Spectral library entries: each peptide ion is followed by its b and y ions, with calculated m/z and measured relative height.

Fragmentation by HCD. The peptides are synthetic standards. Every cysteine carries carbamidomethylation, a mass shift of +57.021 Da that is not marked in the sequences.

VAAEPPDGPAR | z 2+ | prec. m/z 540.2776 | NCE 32
(171.113, 280) [b2]
(175.119, 20) [y1]
(242.150, 240) [b3]
(306.659, 90) [y6(2+)]
(355.185, 999) [y7(2+)]
(371.193, 90) [b4]
(400.230, 210) [y4]
(515.257, 40) [y5]
(612.310, 150) [y6]
(709.363, 819) [y7]
(838.405, 60) [y8]
(909.442, 130) [y9]
(980.480, 30) [y10]

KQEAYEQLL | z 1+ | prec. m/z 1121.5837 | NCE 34
(132.102, 80) [y1]
(245.186, 50) [y2]
(257.161, 490) [b2]
(373.245, 80) [y3]
(386.203, 629) [b3]
(457.241, 709) [b4]
(502.287, 20) [y4]
(620.304, 999) [b5]
(665.350, 20) [y5]
(736.388, 20) [y6]
(749.346, 929) [b6]
(865.430, 20) [y7]
(877.405, 749) [b7]
(990.489, 639) [b8]
(993.489, 20) [y8]

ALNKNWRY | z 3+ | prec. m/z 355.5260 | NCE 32
(182.081, 130) [y1]
(185.128, 50) [b2]
(338.182, 180) [y2]
(383.703, 130) [y5(2+)]
(440.725, 110) [y6(2+)]
(497.267, 40) [y7(2+)]
(524.262, 480) [y3]
(638.305, 999) [y4]
(766.399, 270) [y5]
(880.442, 110) [y6]

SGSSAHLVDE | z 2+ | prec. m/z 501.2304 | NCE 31
(145.061, 390) [b2]
(148.060, 999) [y1]
(232.093, 100) [b3]
(263.087, 949) [y2]
(320.656, 30) [b7(2+)]
(362.156, 40) [y3]
(370.190, 20) [b8(2+)]
(427.704, 20) [b9(2+)]
(475.240, 20) [y4]
(527.221, 170) [b6]
(612.299, 110) [y5]
(640.305, 420) [b7]
(683.336, 70) [y6]
(739.373, 360) [b8]
(770.368, 110) [y7]
(854.400, 260) [b9]
(857.400, 200) [y8]
(914.421, 110) [y9]

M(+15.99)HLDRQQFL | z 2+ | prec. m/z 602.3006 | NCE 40
(132.102, 80) [y1]
(279.170, 110) [y2]
(285.102, 340) [b2]
(335.160, 20) [b5(2+)]
(398.186, 80) [b3]
(399.190, 110) [b6(2+)]
(463.219, 160) [b7(2+)]
(528.783, 190) [y8(2+)]
(669.314, 50) [b5]
(691.389, 240) [y5]
(797.372, 50) [b6]
(806.416, 599) [y6]
(919.500, 999) [y7]
(925.431, 60) [b7]
(1056.558, 150) [y8]

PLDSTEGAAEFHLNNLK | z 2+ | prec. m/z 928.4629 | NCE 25
(147.113, 130) [y1]
(211.144, 110) [b2]
(326.171, 480) [b3]
(374.240, 140) [y3]
(413.203, 110) [b4]
(488.283, 420) [y4]
(601.367, 170) [y5]
(643.293, 410) [b6]
(738.426, 500) [y6]
(765.881, 430) [y14(2+)]
(771.352, 190) [b8]
(798.868, 400) [b15(2+)]
(823.394, 999) [y15(2+)]
(842.389, 140) [b9]
(855.410, 889) [b16(2+)]
(879.936, 340) [y16(2+)]
(885.494, 549) [y7]
(1014.537, 450) [y8]
(1085.574, 779) [y9]
(1156.611, 170) [y10]
(1213.632, 839) [y11]
(1255.559, 140) [b12]
(1342.675, 490) [y12]
(1368.643, 200) [b13]
(1443.723, 190) [y13]
(1530.755, 140) [y14]
(1645.782, 350) [y15]

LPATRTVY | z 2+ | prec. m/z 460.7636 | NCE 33
(182.081, 190) [y1]
(211.144, 60) [b2]
(281.150, 10) [y2]
(320.692, 10) [b6(2+)]
(404.222, 929) [y7(2+)]
(538.298, 40) [y4]
(639.346, 390) [y5]
(710.383, 999) [y6]
(739.446, 20) [b7]
(807.436, 619) [y7]

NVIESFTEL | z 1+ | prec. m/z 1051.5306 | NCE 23
(214.119, 302) [b2]
(261.145, 58) [y2]
(327.203, 383) [b3]
(362.192, 139) [y3]
(456.245, 767) [b4]
(509.261, 116) [y4]
(543.277, 720) [b5]
(596.293, 314) [y5]
(690.346, 546) [b6]
(725.335, 441) [y6]
(791.393, 999) [b7]
(838.419, 465) [y7]
(920.436, 871) [b8]

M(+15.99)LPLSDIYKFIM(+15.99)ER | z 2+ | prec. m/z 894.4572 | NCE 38
(175.119, 999) [y1]
(261.127, 735) [b2]
(304.162, 235) [y2]
(358.180, 705) [b3]
(451.197, 353) [y3]
(501.758, 118) [y7(2+)]
(558.296, 88) [b5]
(564.281, 470) [y4]
(659.329, 264) [y10(2+)]
(711.349, 852) [y5]
(715.871, 88) [y11(2+)]
(764.397, 646) [y12(2+)]
(839.444, 676) [y6]
(1002.508, 823) [y7]
(1115.592, 382) [y8]
(1230.619, 176) [y9]
(1317.651, 500) [y10]
(1430.735, 88) [y11]
(1527.788, 441) [y12]

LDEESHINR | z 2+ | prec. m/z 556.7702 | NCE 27
(175.119, 120) [y1]
(229.118, 440) [b2]
(270.156, 30) [y4(2+)]
(289.162, 320) [y2]
(313.672, 80) [y5(2+)]
(358.161, 190) [b3]
(378.193, 100) [y6(2+)]
(402.246, 270) [y3]
(442.715, 909) [y7(2+)]
(487.203, 100) [b4]
(500.228, 999) [y8(2+)]
(539.305, 340) [y4]
(574.235, 30) [b5]
(626.337, 579) [y5]
(711.294, 120) [b6]
(755.379, 280) [y6]
(824.378, 100) [b7]
(884.422, 320) [y7]
(938.421, 40) [b8]
(999.449, 210) [y8]

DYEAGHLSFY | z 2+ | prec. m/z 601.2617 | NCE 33
(182.081, 999) [y1]
(279.098, 559) [b2]
(329.150, 290) [y2]
(408.140, 160) [b3]
(666.325, 90) [y5]
(673.258, 250) [b6]
(723.346, 110) [y6]
(786.342, 220) [b7]
(794.383, 220) [y7]
(873.374, 310) [b8]
(923.426, 320) [y8]
(1020.442, 80) [b9]